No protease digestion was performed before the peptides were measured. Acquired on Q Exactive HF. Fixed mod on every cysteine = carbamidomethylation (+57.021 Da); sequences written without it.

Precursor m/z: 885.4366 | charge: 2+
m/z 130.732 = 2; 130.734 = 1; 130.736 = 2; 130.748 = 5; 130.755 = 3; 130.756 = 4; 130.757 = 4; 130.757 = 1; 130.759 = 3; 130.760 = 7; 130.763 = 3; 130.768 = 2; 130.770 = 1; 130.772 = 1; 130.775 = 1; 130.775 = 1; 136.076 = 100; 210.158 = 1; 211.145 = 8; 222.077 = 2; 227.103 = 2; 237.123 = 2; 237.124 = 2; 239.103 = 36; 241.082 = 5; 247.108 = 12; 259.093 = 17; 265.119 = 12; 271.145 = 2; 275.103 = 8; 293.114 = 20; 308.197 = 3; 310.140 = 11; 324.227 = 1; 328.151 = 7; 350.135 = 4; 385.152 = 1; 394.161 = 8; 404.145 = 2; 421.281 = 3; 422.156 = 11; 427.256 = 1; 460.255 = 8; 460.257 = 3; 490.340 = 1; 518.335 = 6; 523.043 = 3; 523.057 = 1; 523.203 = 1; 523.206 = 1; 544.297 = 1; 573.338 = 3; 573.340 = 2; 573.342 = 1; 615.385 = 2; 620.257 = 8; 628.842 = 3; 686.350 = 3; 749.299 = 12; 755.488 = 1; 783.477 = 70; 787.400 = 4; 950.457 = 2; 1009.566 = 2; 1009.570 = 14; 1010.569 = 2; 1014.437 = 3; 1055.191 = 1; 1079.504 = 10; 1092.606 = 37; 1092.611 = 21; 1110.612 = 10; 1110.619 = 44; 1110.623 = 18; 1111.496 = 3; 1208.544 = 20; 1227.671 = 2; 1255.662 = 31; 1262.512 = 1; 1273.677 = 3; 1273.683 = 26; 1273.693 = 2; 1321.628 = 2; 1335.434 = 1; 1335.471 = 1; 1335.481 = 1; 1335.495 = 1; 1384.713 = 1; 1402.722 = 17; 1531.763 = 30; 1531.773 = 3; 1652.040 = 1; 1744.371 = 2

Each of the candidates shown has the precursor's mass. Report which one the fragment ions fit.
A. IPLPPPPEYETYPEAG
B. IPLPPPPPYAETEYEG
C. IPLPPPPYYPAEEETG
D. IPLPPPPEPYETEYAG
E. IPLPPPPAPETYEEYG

Best fit: E
How many b and y ions match? 5 for A, 7 for B, 5 for C, 6 for D and 12 for E.

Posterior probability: 95%
What each peak is: 136.076 = imm(Y), 211.145 = b2, 227.103 = internal PE, 237.123 = internal TY-CO, 239.103 = y2, 241.082 = internal EE-H2O, 247.108 = internal TY-H2O, 259.093 = internal EE, 265.119 = internal TY, 275.103 = internal YE-H2O, 293.114 = internal YE, 308.197 = internal PLP, 310.140 = internal PET-H2O, 324.227 = b3, 328.151 = internal PET, 350.135 = y3-H2O, 394.161 = internal ETY, 404.145 = internal YEE-H2O, 421.281 = b4, 422.156 = internal YEE, 460.255 = internal PPPPA, 490.340 = a5, 518.335 = b5, 523.203 = internal ETYE, 615.385 = b6, 620.257 = internal PETYE, 749.299 = internal PETYEE, 783.477 = b8, 1009.570 = b10, 1010.569 = b10 isotope, 1092.611 = b11-H2O, 1110.619 = b11, 1255.662 = b12-H2O, 1273.683 = b12, 1384.713 = b13-H2O, 1402.722 = b13, 1531.763 = b14